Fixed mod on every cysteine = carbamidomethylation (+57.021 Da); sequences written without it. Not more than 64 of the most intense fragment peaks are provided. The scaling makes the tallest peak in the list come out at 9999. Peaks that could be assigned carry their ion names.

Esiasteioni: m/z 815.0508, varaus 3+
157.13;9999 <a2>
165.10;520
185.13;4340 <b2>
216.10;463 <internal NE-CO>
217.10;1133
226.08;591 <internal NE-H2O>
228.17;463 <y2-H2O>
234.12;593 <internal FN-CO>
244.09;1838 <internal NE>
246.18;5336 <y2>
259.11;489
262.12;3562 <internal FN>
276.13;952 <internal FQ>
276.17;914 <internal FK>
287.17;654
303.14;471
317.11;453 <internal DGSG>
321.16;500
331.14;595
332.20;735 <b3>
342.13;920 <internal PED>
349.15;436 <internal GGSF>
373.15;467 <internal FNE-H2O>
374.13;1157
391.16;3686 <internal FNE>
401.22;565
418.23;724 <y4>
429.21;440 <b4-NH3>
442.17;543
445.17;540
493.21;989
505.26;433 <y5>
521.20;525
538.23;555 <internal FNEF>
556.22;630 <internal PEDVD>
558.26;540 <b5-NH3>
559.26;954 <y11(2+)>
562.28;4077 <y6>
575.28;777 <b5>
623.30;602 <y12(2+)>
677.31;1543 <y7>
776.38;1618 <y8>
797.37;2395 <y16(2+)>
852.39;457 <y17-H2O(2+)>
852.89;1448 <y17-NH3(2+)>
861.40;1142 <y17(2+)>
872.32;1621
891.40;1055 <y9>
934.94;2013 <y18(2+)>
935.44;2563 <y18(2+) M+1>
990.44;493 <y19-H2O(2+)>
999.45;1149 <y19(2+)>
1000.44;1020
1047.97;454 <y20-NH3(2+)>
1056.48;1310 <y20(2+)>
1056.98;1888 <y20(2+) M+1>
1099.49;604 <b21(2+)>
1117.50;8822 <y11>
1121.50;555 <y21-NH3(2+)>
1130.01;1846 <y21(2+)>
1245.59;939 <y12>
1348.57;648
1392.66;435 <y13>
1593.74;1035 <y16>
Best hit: AIFNEFQGGSFKPEDVDGSGDVK (confidence 99%)
Modifications: none | Calculated monoisotopic mass: 2442.1339 Da | Intensity explained: 87% | Backbone bonds with an ion: 16 of 22 | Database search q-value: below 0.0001 | From protein: 2-oxoglutarate dehydrogenase E1 component (sucA, Q5LXC7) | Residues: 310-332 | Taxon: Ruegeria pomeroyi | Precursor neutral mass: 2442.131 Da | Order not fixed by the main ion series: A1-I2, G8-S10, P13-E14, G20-D21, V22-K23

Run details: The study covers Alteromonas macleodii and Ruegeria pomeroyi DSS-3. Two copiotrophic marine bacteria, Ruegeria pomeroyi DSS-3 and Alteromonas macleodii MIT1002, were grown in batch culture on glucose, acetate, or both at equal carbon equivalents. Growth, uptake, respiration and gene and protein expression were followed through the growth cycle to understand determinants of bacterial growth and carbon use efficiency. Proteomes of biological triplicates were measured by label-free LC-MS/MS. Protease for the digest: trypsin. The experiment used Orbitrap Fusion as its mass spectrometer.